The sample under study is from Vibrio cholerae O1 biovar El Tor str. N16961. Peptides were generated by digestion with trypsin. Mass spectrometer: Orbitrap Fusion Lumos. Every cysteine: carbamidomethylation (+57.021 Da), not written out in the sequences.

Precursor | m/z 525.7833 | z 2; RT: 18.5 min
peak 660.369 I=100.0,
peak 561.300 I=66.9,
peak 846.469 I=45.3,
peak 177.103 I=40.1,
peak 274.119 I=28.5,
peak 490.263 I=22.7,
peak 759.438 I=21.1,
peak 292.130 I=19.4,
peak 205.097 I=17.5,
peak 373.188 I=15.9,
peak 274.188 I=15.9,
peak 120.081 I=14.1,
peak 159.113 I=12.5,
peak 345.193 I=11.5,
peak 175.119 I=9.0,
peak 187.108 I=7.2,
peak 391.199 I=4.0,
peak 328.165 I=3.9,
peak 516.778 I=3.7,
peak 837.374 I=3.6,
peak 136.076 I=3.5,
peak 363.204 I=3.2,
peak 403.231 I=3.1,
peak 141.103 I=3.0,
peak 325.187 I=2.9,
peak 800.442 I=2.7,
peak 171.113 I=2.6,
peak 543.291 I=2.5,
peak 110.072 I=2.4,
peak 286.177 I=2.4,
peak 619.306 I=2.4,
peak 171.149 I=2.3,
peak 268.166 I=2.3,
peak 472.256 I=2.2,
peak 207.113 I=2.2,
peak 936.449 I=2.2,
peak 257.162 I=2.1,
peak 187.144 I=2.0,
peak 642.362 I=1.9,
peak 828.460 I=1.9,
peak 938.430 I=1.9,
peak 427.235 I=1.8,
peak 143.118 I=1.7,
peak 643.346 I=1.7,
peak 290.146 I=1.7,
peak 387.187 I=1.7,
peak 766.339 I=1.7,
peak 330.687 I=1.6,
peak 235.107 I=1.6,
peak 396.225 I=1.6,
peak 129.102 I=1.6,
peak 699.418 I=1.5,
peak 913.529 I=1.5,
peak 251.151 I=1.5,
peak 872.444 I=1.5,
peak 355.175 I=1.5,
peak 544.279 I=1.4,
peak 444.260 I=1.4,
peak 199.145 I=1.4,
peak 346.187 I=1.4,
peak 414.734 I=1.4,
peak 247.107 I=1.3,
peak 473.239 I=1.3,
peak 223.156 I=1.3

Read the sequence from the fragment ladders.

The uncharged mass of the precursor at m/z 525.7833 (2+) is 1049.552 Da.

y series, reading in from the C-terminus, initial value water plus a proton (19.018):
y1 175.119: +156.101 = R
y2 274.188: +99.069 = V
y3 403.231: +129.043 = E
y? 660.369: +257.138 = a gap, perhaps E + K, or R + T
y? 759.438: +99.069 = V
y? 846.469: +87.031 = S
Delta (MH+ - last y): 204.09 = a gap, perhaps F + G

Reading the b ions from the N-terminus, with a proton (1.007) as the start:
b2 205.097: +204.090 = a gap, perhaps F + G
b3 292.130: +87.033 = S
b4 391.199: +99.069 = V
b5 490.263: +99.064 = V
b6 561.300: +71.037 = A

Between the cleavages of b 561.300 and y 403.231, by the precursor mass: 87.04 = S

Result: [gap 204.090]SVVASEVR, incomplete where a mass is shown.

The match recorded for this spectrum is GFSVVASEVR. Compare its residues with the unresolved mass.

Gap 204.090 -> GF (204.090)
The peptide's calculated mass is 1049.551 Da.

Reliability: 99%
Assignments:
175.119	y1
274.188	y2
403.231	y3
660.369	y6
330.687	y6++
759.438	y7
846.469	y8
205.097	b2
292.130	b3
391.199	b4
490.263	b5
561.300	b6
257.162	y2-NH3
473.239	y4-NH3
544.279	y5-NH3
642.362	y6-H2O
643.346	y6-NH3
828.460	y8-H2O
414.734	y8-H2O++
274.119	b3-H2O
373.188	b4-H2O
472.256	b5-H2O
543.291	b6-H2O
177.103	a2
363.204	a4
516.778	precursor-H2O++
143.118	int(VA-CO)
159.113	int(SV-CO)
171.113	int(VA)
171.149	int(VV-CO)
187.108	int(SV)
199.145	int(VV)
207.113	int(FS-CO)
235.107	int(FS)
268.166	int(SVV-H2O)
286.177	int(SVV)
387.187	int(VASE)
120.081	Imm-F